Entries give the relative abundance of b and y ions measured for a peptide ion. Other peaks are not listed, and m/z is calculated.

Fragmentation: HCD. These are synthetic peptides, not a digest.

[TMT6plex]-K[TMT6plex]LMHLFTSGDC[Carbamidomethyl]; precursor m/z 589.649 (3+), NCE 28
179.048 / 819 (y1)
294.075 / 250 (y2)
350.760 / 10 (b2++)
351.097 / 130 (y3)
416.280 / 30 (b3++)
438.129 / 130 (y4)
484.809 / 320 (b4++)
539.177 / 90 (y5)
541.351 / 480 (b5++)
587.428 / 10 (b1)
614.886 / 480 (b6++)
665.409 / 280 (b7++)
686.245 / 30 (y6)
708.926 / 130 (b8++)
737.436 / 180 (b9++)
794.950 / 999 (b10++)
799.329 / 10 (y7)
831.553 / 20 (b3)
968.612 / 10 (b4)

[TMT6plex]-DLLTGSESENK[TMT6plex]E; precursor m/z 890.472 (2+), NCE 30
345.197 / 999 (b1)
458.281 / 430 (b2)
505.318 / 110 (y2)
571.365 / 360 (b3)
619.361 / 190 (y3)
672.413 / 170 (b4)
729.434 / 80 (b5)
748.404 / 60 (y4)
816.466 / 100 (b6)
816.946 / 220 (b11++)
835.436 / 180 (y5)
945.509 / 100 (b7)
964.478 / 60 (y6)
1032.541 / 40 (b8)
1051.510 / 80 (y7)
1108.532 / 190 (y8)
1161.584 / 70 (b9)
1209.580 / 260 (y9)
1275.627 / 20 (b10)
1322.664 / 100 (y10)
1435.748 / 240 (y11)

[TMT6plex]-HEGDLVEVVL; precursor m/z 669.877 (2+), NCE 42
132.102 / 25 (y1)
231.170 / 123 (y2)
367.229 / 185 (b1)
391.206 / 678 (b5++)
440.740 / 111 (b6++)
496.272 / 123 (b2)
505.261 / 49 (b7++)
553.293 / 37 (b3)
668.320 / 999 (b4)
781.404 / 555 (b5)
880.473 / 197 (b6)
1009.515 / 222 (b7)

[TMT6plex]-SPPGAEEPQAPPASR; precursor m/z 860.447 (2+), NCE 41
175.119 / 220 (y1)
262.151 / 50 (y2)
317.202 / 549 (b1)
333.188 / 20 (y3)
412.225 / 30 (y8++)
414.255 / 20 (b2)
430.241 / 90 (y4)
527.294 / 599 (y5)
568.329 / 60 (b4)
598.331 / 170 (y6)
639.366 / 80 (b5)
653.823 / 40 (y13++)
702.349 / 150 (y14++)
726.389 / 40 (y7)
768.409 / 110 (b6)
823.442 / 999 (y8)
897.452 / 190 (b7)
952.485 / 190 (y9)
1081.527 / 80 (y10)
1122.563 / 50 (b9)
1152.564 / 50 (y11)
1193.600 / 30 (b10)
1209.586 / 190 (y12)
1306.639 / 260 (y13)
1403.691 / 240 (y14)

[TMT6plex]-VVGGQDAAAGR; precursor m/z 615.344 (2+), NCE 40
175.119 / 619 (y1)
232.140 / 70 (y2)
303.178 / 70 (y3)
329.239 / 659 (b1)
374.215 / 70 (y4)
428.307 / 310 (b2)
445.252 / 999 (y5)
485.328 / 120 (b3)
542.350 / 120 (b4)
560.279 / 40 (y6)
745.359 / 40 (y8)
785.435 / 450 (b6)
802.380 / 250 (y9)
856.473 / 160 (b7)
901.449 / 370 (y10)
927.510 / 110 (b8)
998.547 / 40 (b9)

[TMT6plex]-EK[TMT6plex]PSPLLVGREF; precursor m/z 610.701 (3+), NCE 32
166.086 / 70 (y1)
295.129 / 30 (y2)
358.739 / 999 (b2++)
359.213 / 150 (b1)
407.265 / 90 (b3++)
450.781 / 749 (b4++)
465.774 / 80 (y8++)
499.308 / 40 (b5++)
508.251 / 130 (y4)
555.850 / 739 (b6++)
557.816 / 30 (y10++)
607.320 / 230 (y5)
612.392 / 809 (b7++)
661.926 / 320 (b8++)
690.437 / 140 (b9++)
716.471 / 70 (b2)
720.404 / 230 (y6)
736.445 / 230 (y11++)
833.488 / 50 (y7)
900.555 / 30 (b4)
930.541 / 180 (y8)
1114.625 / 190 (y10)

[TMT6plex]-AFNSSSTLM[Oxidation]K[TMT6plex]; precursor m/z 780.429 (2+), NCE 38
301.207 / 999 (b1)
376.276 / 749 (y1)
448.276 / 450 (b2)
523.311 / 50 (y2)
562.319 / 450 (b3)
649.351 / 250 (b4)
736.383 / 250 (b5)
823.415 / 200 (b6)
924.462 / 350 (b7)
1037.547 / 250 (b8)

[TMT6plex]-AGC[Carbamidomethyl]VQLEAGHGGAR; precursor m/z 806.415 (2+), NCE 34
175.119 / 490 (y1)
301.207 / 749 (b1)
303.178 / 110 (y3)
358.229 / 300 (b2)
360.199 / 290 (y4)
497.258 / 160 (y5)
518.259 / 509 (b3)
554.279 / 250 (y6)
617.328 / 529 (b4)
625.316 / 999 (y7)
626.819 / 240 (b10++)
655.330 / 260 (b11++)
656.315 / 40 (y13++)
683.840 / 370 (b12++)
719.359 / 340 (b13++)
745.386 / 649 (b5)
754.359 / 320 (y8)
858.471 / 380 (b6)
867.443 / 360 (y9)
987.513 / 679 (b7)
995.502 / 360 (y10)
1058.550 / 190 (b8)
1094.570 / 190 (y11)
1115.572 / 350 (b9)
1254.601 / 100 (y12)
1311.622 / 370 (y13)
1437.711 / 150 (b13)